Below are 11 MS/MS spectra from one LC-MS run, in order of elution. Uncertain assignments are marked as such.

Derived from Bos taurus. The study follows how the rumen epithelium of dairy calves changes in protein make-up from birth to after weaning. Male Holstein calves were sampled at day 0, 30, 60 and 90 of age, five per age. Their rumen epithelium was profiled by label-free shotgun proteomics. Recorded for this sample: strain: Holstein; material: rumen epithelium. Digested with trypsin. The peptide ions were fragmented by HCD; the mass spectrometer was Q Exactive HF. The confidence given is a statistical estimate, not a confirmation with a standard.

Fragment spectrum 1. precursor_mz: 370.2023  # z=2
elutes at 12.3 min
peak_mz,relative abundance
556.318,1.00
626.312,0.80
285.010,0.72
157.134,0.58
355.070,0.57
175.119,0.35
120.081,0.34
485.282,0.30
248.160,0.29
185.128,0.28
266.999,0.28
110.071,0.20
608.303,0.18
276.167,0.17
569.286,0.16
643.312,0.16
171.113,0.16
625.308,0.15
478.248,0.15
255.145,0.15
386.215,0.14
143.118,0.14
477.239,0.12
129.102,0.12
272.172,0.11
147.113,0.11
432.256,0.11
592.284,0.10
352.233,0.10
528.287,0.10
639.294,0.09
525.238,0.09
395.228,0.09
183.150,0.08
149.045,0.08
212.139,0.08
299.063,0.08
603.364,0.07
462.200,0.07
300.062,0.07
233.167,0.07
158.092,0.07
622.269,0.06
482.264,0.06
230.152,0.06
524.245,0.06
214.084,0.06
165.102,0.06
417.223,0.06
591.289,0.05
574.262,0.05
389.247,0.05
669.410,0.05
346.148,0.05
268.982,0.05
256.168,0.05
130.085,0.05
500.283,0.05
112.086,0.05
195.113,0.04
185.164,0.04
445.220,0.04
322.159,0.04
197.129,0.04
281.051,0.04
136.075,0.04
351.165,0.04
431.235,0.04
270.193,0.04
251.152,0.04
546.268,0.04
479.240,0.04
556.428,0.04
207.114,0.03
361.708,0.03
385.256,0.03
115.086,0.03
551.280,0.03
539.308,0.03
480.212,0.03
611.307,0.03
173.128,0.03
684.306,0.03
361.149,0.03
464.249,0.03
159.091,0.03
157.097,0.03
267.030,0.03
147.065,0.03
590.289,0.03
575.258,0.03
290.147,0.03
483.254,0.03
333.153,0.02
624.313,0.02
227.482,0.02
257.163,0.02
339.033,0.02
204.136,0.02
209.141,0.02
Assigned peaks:
m/z 147.113: y1
m/z 248.160: y2
m/z 395.228: y3
m/z 482.264: y4
m/z 569.286: y5
m/z 626.312: y6
m/z 171.113: b2
m/z 129.102: y1-H2O
m/z 130.085: y1-NH3
m/z 464.249: y4-H2O
m/z 551.280: y5-H2O
m/z 608.303: y6-H2O
m/z 143.118: a2
m/z 230.152: a3
m/z 120.081: imm(F)
Top hit: LGSSFTK
Certainty: 0.99
Modified residues: none
Taxon: Bos taurus
Stretches of unproven order: none

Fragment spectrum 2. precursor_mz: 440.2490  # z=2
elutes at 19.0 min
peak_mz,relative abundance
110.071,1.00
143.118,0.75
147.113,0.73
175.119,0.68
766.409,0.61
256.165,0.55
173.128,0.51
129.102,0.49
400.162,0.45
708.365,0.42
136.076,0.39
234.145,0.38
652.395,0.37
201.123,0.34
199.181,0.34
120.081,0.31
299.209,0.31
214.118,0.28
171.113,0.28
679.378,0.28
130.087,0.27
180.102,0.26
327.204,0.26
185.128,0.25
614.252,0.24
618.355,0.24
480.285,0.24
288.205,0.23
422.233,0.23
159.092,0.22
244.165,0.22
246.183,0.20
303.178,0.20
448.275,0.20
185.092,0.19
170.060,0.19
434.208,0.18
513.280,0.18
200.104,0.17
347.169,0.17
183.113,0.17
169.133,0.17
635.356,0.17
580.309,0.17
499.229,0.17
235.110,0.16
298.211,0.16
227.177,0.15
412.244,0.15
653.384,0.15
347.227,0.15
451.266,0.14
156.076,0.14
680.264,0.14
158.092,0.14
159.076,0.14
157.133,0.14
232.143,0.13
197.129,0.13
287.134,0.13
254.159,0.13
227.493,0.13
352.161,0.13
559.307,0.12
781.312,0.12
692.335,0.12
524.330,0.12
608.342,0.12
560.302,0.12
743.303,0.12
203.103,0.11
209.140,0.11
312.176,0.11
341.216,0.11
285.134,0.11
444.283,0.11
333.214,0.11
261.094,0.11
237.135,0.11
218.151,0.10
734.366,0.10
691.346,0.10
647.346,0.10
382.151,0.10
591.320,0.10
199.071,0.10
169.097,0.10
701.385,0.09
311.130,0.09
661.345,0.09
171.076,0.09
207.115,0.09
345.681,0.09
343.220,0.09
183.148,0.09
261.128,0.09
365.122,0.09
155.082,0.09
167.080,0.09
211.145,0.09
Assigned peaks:
m/z 147.113: y1
m/z 234.145: y2
m/z 333.214: y3
m/z 480.285: y4
m/z 608.342: y5
m/z 679.378: y6
m/z 766.409: y7
m/z 201.123: b2
m/z 129.102: y1-H2O
m/z 130.087: y1-NH3
m/z 591.320: y5-NH3
m/z 183.113: b2-H2O
m/z 173.128: a2
m/z 244.165: a3
m/z 287.134: int. SAQ
m/z 347.169: int. AQF
m/z 120.081: imm(F)
Top hit: LSAQFVSK
Certainty: 0.99
Modified residues: none
Taxon: Bos taurus
Stretches of unproven order: none

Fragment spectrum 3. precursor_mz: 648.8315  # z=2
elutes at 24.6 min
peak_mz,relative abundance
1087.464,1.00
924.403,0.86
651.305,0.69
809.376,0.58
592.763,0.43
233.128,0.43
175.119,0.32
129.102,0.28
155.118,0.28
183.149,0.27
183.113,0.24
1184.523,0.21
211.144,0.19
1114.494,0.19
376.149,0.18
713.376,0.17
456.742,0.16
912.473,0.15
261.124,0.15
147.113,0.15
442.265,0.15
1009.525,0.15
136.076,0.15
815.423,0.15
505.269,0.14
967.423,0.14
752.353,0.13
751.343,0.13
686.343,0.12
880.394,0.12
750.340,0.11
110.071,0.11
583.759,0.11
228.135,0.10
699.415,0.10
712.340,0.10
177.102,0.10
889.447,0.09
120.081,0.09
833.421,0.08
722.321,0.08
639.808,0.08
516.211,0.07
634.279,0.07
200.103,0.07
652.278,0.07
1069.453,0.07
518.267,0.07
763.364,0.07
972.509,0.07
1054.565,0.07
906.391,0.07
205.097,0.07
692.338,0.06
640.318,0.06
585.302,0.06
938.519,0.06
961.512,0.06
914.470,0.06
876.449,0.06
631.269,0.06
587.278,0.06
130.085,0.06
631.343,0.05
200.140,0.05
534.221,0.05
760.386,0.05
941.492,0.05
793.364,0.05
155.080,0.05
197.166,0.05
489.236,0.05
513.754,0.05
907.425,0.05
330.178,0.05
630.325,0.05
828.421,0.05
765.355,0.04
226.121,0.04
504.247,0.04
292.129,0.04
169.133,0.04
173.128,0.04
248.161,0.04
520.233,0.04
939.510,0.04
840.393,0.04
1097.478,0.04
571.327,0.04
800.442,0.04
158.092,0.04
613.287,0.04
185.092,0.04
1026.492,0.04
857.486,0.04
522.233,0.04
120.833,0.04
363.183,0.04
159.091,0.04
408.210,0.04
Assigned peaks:
m/z 147.113: y1
m/z 833.421: y7
m/z 961.512: y8
m/z 205.097: b2
m/z 722.321: b6
m/z 129.102: y1-H2O
m/z 130.085: y1-NH3
m/z 815.423: y7-H2O
m/z 408.210: y7-H2O²⁺
m/z 177.102: a2
m/z 640.318: precursor-NH3²⁺
m/z 120.081: imm(F)
Top hit: GFMKEEEISVK
Certainty: 0.75
Runners-up: AGASPPPVSELDR isolated at M+1 (0.10); anything else (0.15)

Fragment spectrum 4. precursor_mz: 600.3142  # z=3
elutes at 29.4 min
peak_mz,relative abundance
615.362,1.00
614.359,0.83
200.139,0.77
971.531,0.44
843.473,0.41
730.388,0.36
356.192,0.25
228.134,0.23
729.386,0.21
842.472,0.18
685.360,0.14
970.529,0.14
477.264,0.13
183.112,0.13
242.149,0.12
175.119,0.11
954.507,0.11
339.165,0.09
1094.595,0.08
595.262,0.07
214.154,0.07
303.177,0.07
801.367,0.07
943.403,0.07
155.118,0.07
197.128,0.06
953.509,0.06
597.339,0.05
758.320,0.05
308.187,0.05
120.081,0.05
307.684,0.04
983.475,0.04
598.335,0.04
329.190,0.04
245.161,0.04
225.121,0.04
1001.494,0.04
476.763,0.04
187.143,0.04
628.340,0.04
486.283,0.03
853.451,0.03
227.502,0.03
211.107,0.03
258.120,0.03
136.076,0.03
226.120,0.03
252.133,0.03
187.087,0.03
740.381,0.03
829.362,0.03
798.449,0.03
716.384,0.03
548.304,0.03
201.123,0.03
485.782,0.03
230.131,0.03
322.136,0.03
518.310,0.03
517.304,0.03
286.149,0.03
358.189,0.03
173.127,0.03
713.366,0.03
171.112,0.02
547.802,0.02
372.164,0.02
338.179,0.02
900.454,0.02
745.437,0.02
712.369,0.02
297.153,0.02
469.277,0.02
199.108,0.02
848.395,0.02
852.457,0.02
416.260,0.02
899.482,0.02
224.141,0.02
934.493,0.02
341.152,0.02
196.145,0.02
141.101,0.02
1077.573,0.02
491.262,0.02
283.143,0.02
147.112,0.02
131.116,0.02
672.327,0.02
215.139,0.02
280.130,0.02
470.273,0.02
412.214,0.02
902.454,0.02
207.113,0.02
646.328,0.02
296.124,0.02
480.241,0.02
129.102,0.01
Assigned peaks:
m/z 175.119: y1
m/z 329.190: y3
m/z 628.340: y6
m/z 685.360: y7
m/z 798.449: y8
m/z 899.482: y9
m/z 286.149: b5²⁺
m/z 672.327: b6
m/z 801.367: b7
m/z 900.454: b8
m/z 1001.494: b9
m/z 120.081: b2-NH3²⁺
m/z 983.475: b9-H2O
Top hit: VRGEETEVTIGGLEPGR
Certainty: 0.90
Modified residues: none
Stretches of unproven order: V1-E5, G12-E14, P15-G16
Probable second peptide in the scan: AWNAYPYC[Carbamidomethyl]R, 2+, precursor 600.77. Ions: b3 372.164, y4 595.262, y6 829.362, y7 943.403

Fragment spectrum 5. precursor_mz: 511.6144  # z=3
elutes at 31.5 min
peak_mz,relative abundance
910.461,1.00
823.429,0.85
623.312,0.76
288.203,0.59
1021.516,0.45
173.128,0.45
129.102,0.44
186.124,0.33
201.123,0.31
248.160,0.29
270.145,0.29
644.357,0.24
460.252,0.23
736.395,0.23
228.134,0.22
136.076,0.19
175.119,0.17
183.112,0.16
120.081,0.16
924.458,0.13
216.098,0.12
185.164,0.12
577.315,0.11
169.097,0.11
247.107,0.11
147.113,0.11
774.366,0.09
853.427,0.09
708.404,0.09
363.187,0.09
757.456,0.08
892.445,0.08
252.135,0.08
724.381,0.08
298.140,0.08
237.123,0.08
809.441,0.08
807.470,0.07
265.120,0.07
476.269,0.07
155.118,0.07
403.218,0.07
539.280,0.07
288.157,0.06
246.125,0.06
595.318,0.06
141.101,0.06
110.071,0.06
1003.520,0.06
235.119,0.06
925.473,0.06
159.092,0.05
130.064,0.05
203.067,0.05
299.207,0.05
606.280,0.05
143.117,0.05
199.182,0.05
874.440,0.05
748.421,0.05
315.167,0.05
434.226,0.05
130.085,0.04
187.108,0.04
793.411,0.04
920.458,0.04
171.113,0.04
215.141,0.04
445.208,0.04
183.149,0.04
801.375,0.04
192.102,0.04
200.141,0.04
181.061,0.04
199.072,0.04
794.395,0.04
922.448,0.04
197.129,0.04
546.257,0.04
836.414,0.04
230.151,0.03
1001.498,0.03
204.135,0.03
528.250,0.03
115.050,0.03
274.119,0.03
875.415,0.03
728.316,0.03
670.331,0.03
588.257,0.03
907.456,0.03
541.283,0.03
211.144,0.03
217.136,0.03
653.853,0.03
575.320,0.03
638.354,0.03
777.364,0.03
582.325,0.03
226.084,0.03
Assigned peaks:
m/z 147.113: y1
m/z 248.160: y2
m/z 363.187: y3
m/z 476.269: y4
m/z 577.315: y5
m/z 724.381: y6
m/z 853.427: y7
m/z 924.458: y8
m/z 1021.516: y9
m/z 575.320: y10²⁺
m/z 115.050: b2
m/z 228.134: b3
m/z 809.441: b9
m/z 129.102: y1-H2O
m/z 130.085: y1-NH3
m/z 230.151: y2-H2O
m/z 836.414: y7-NH3
m/z 907.456: y8-NH3
m/z 1003.520: y9-H2O
m/z 595.318: y11-NH3²⁺
m/z 644.357: y12-H2O²⁺
m/z 200.141: a3
m/z 298.140: int. PAE
m/z 445.208: int. PAEF
m/z 546.257: int. PAEFT
m/z 120.081: imm(F)
Top hit: GGLVGKPAEFTIDTK
Certainty: 0.99
Modified residues: none
Taxon: Bos taurus
Stretches of unproven order: V4-G5

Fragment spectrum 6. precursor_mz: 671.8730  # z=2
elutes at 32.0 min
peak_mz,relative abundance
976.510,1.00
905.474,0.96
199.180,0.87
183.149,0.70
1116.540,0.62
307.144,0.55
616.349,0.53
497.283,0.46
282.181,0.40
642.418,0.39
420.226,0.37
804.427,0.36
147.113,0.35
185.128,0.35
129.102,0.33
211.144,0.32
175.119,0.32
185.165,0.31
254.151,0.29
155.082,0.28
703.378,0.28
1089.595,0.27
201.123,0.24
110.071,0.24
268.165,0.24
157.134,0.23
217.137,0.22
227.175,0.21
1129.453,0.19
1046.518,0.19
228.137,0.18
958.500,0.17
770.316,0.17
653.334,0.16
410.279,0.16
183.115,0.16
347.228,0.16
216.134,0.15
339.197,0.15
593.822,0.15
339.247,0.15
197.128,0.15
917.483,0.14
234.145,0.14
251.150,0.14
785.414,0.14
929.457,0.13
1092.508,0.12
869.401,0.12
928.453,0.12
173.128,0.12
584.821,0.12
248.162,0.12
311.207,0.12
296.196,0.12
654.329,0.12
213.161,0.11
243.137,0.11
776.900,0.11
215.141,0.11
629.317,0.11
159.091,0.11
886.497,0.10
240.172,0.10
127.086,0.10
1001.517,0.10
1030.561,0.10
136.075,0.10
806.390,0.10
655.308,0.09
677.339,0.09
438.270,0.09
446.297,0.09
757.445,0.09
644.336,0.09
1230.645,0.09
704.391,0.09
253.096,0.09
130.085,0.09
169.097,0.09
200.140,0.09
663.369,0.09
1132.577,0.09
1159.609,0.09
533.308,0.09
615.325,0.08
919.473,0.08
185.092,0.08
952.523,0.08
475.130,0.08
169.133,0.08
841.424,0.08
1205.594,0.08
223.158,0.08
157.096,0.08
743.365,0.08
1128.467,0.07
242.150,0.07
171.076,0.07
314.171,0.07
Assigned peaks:
m/z 147.113: y1
m/z 307.144: y2
m/z 420.226: y3
m/z 616.349: y5
m/z 703.378: y6
m/z 804.427: y7
m/z 905.474: y8
m/z 976.510: y9
m/z 1089.595: y10
m/z 593.822: y11²⁺
m/z 157.096: b2
m/z 254.151: b3
m/z 438.270: b5
m/z 130.085: y1-NH3
m/z 958.500: y9-H2O
m/z 584.821: y11-H2O²⁺
m/z 129.102: a2
m/z 663.369: precursor-NH3²⁺
m/z 268.165: int. GPL
m/z 282.181: int. PLA
Top hit: VGPLATTSPVLC[Carbamidomethyl]K
Certainty: 0.99
Modified residues: carbamidomethylation on C12
Taxon: Bos taurus
Stretches of unproven order: V1-G2, P9-V10

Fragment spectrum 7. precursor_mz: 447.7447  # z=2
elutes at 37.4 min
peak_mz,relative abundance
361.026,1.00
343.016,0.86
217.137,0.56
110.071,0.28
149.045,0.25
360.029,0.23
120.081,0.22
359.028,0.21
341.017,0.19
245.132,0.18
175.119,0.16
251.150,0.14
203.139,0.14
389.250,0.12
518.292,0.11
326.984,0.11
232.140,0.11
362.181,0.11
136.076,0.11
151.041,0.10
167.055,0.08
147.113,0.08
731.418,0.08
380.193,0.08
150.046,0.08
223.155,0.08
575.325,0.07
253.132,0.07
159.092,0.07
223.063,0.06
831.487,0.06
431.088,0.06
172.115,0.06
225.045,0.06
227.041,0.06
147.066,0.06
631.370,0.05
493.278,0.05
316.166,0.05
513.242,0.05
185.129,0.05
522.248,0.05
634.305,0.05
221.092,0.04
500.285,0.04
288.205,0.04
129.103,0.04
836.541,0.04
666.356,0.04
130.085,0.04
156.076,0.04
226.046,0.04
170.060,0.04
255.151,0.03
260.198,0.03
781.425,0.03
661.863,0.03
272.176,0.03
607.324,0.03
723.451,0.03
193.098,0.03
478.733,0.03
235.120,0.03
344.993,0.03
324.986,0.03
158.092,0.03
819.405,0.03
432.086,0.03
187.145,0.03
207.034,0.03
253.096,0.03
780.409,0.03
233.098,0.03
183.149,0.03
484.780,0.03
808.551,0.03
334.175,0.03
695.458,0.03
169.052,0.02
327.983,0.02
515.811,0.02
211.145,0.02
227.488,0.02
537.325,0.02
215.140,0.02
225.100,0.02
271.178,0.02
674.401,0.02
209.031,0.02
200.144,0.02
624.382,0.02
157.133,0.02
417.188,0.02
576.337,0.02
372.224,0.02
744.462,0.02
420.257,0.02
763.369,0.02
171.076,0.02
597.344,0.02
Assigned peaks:
m/z 175.119: y1
m/z 288.205: y2
m/z 389.250: y3
m/z 575.325: y4
m/z 674.401: y5
m/z 731.418: y6
m/z 221.092: b2
m/z 158.092: y1-NH3
m/z 271.178: y2-NH3
m/z 372.224: y3-NH3
m/z 193.098: a2
m/z 136.076: imm(Y)
m/z 159.092: imm(W)
Top hit: YGVWTIR
Certainty: 0.90
Modified residues: none
Taxon: Bos taurus
Stretches of unproven order: none

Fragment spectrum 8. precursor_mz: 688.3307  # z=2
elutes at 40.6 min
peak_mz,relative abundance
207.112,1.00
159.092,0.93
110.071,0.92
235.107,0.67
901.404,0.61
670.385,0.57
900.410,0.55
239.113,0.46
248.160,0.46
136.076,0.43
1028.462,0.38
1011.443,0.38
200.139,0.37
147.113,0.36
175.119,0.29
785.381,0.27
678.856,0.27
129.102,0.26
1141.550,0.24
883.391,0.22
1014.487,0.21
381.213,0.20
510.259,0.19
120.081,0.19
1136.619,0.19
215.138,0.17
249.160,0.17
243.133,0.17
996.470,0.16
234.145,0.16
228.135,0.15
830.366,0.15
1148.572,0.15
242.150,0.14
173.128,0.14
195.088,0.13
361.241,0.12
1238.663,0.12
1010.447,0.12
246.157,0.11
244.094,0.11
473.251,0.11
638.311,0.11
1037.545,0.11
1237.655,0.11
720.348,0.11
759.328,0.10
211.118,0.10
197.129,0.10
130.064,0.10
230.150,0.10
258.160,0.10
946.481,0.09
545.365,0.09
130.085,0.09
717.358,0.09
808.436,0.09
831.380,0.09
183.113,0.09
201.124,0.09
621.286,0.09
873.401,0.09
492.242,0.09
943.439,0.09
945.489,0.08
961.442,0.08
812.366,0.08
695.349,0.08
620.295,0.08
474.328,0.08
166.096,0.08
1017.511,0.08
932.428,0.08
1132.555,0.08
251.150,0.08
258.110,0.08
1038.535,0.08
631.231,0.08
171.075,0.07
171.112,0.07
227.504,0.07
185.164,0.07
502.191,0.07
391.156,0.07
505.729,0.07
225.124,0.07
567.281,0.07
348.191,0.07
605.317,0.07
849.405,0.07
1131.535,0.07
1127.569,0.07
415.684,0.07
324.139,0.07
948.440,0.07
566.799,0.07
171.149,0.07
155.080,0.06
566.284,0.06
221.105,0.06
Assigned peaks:
m/z 147.113: y1
m/z 234.145: y2
m/z 381.213: y3
m/z 510.259: y4
m/z 638.311: y5
m/z 785.381: y6
m/z 900.410: y7
m/z 1028.462: y8
m/z 1141.550: y9
m/z 235.107: b2
m/z 348.191: b3
m/z 129.102: y1-H2O
m/z 130.085: y1-NH3
m/z 492.242: y4-H2O
m/z 621.286: y5-NH3
m/z 883.391: y7-NH3
m/z 1010.447: y8-H2O
m/z 1011.443: y8-NH3
m/z 505.729: y8-H2O²⁺
m/z 207.112: a2
m/z 120.081: imm(F)
m/z 136.076: imm(Y)
Top hit: AYIQDFQEFSK
Certainty: 0.99
Modified residues: none
Taxon: Bos taurus
Stretches of unproven order: A1-Y2
Probable second peptide in the scan: HTVEEYAALLTK, 2+, precursor 687.87. Ions: b2 239.113, y2 248.160, y3 361.241, y4 474.328, y5 545.365, b6 759.328, b7 830.366, b8 901.404, b9 1014.487, y9 1037.545, b10 1127.569, y10 1136.619

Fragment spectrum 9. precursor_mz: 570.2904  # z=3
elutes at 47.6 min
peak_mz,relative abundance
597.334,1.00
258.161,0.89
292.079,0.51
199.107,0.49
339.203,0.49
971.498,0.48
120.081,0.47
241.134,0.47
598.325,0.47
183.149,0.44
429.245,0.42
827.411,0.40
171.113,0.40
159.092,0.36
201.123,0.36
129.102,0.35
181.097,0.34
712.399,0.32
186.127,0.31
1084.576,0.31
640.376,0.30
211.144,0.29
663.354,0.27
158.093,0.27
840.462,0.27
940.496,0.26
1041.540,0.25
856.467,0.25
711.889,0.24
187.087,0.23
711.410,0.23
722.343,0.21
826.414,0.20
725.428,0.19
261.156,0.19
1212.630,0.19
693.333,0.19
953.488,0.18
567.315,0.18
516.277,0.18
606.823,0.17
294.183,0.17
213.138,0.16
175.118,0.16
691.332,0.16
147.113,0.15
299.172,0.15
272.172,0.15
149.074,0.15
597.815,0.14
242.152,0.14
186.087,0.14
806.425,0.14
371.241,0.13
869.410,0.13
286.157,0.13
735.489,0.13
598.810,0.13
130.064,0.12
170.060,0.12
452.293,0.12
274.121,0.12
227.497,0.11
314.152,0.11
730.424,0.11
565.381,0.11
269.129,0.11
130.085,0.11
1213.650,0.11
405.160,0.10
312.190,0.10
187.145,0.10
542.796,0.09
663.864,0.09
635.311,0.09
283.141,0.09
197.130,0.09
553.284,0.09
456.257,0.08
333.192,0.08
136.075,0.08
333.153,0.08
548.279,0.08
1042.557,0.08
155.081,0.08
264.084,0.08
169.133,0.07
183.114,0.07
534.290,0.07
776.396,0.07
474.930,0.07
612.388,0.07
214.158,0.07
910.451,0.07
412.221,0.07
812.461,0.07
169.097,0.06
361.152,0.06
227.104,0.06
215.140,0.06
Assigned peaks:
m/z 147.113: y1
m/z 548.279: y4
m/z 635.311: y5
m/z 722.343: y6
m/z 869.410: y7
m/z 456.257: b4
m/z 640.376: b6
m/z 711.410: b7
m/z 840.462: b8
m/z 129.102: y1-H2O
m/z 130.085: y1-NH3
m/z 412.221: b8-NH3²⁺
m/z 812.461: a8
m/z 120.081: imm(F)
m/z 159.092: imm(W)
Top hit: RLDALAAEFSSSWQK
Certainty: 0.90
Modified residues: none
Taxon: Bos taurus
Stretches of unproven order: R1-A4, L5-A6, S12-Q14

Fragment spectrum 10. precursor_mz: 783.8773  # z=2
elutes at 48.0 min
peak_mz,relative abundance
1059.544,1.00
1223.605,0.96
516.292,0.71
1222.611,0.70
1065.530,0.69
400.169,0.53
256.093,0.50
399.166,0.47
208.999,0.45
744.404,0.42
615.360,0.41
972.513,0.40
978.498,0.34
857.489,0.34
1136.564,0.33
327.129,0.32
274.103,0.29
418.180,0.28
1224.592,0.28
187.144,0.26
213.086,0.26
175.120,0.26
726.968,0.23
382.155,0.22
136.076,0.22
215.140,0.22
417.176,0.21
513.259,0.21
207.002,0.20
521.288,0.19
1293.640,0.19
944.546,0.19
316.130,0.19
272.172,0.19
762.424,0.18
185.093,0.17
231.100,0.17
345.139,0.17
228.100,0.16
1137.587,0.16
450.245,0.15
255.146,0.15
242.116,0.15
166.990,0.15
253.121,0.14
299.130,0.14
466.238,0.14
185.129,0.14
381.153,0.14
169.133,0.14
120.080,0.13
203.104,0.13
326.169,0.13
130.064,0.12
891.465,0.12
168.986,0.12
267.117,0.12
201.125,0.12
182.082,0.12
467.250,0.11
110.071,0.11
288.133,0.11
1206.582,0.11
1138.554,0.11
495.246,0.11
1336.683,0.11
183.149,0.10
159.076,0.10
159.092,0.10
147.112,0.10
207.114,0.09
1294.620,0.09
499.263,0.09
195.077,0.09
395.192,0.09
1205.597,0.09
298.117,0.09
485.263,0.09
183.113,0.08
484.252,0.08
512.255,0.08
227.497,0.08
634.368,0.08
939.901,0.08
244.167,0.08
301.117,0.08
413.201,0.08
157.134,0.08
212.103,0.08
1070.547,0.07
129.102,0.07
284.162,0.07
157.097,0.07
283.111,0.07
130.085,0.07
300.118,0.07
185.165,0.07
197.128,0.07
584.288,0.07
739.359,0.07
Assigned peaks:
m/z 175.120: y1
m/z 272.172: y2
m/z 516.292: y4
m/z 615.360: y5
m/z 744.404: y6
m/z 857.489: y7
m/z 972.513: y8
m/z 1059.544: y9
m/z 1222.611: y10
m/z 1293.640: y11
m/z 274.103: b3
m/z 345.139: b4
m/z 255.146: y2-NH3
m/z 499.263: y4-NH3
m/z 256.093: b3-H2O
m/z 327.129: b4-H2O
m/z 326.169: int. EVP
m/z 120.080: imm(F)
m/z 136.076: imm(Y)
m/z 1223.605: y10+i
Top hit: DGTAYSDIEVPFPR
Certainty: 0.99
Modified residues: none
Taxon: Bos taurus
Stretches of unproven order: D1-T3, P11-F12

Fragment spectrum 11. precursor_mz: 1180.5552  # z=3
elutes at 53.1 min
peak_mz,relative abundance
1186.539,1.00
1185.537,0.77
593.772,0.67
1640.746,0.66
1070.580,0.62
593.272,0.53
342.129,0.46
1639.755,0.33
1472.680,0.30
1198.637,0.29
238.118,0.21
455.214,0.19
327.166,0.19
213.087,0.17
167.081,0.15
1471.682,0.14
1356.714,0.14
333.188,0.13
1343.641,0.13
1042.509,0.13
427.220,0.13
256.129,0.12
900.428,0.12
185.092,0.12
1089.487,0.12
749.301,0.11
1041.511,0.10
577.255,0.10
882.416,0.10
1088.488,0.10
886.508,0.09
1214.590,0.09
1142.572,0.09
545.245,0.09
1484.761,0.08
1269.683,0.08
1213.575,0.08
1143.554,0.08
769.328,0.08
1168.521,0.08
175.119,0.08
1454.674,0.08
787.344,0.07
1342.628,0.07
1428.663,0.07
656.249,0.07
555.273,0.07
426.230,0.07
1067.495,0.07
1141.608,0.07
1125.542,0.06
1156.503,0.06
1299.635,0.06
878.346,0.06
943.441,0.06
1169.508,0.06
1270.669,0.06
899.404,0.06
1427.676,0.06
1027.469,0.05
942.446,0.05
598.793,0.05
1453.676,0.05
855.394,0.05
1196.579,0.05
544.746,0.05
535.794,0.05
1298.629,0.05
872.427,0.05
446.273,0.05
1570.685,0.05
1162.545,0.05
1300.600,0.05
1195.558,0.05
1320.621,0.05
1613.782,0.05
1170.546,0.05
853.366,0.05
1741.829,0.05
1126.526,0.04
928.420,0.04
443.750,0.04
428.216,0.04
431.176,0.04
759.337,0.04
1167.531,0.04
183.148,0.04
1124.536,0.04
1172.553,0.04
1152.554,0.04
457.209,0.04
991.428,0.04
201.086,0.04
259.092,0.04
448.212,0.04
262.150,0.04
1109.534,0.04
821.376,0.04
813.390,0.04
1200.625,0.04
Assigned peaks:
m/z 175.119: y1
m/z 262.150: y2
m/z 333.188: y3
m/z 446.273: y4
m/z 886.508: y8
m/z 443.750: y8²⁺
m/z 1070.580: y10
m/z 535.794: y10²⁺
m/z 1141.608: y11
m/z 1198.637: y12
m/z 1269.683: y13
m/z 1356.714: y14
m/z 1484.761: y16
m/z 1613.782: y17
m/z 1143.554: y23²⁺
m/z 1320.621: y27²⁺
m/z 787.344: b8
m/z 900.428: b9
m/z 1454.674: b15
m/z 656.249: b7-H2O
m/z 769.328: b8-H2O
m/z 882.416: b9-H2O
m/z 872.427: a9
m/z 238.118: int. APS-H2O
m/z 256.129: int. APS
m/z 426.230: int. PLGSA
m/z 555.273: int. PLGSAE
Top hit: EGSLGDDLLPLGSAESEQQEGASAGAPSPTLELASR
Certainty: 0.90
Modified residues: none
Taxon: Bos taurus
Stretches of unproven order: E1-L8, P10-S13, A14-E15, S16-Q19, G21-A22, P27-S28, P29-E32
Probable second peptide in the scan: LGLGIDEDEVTAEEPSAAVPDEIPPLEGDEDASR, 3+, precursor 1179.22. Ions: y4 448.212, y5 577.255, y7 749.301, y8 878.346, y9 991.428, b10 1041.511, y10 1088.488, y11 1185.537, b13 1342.628, b14 1471.682